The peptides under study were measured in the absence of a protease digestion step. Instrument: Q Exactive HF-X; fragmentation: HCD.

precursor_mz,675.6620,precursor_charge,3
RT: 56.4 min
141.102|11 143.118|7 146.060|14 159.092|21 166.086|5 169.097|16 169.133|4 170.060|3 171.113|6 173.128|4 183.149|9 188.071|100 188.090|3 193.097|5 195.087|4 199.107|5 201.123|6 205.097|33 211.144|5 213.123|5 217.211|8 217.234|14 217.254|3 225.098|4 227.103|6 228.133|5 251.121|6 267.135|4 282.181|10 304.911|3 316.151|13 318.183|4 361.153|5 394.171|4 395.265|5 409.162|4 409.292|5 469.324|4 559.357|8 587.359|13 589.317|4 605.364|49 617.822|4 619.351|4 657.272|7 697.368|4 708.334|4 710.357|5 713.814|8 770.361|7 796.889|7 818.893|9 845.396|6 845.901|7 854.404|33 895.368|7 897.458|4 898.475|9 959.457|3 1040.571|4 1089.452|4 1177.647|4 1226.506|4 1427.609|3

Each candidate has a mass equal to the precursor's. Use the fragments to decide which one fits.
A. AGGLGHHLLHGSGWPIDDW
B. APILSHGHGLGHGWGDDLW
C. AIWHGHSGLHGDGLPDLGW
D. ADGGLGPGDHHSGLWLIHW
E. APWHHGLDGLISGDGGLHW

Chosen: B (APILSHGHGLGHGWGDDLW).

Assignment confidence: 99%
Peak labels:
141.102: a2
159.092: immonium W
169.097: b2
205.097: y1
228.133: internal-GLG
282.181: b3
318.183: y2
395.265: b4
589.317: b12++
617.822: b13++
619.351: b6
796.889: b16++
845.396: b17-H2O++
845.901: b17-H2O++ iso1
854.404: b17++
1040.571: b11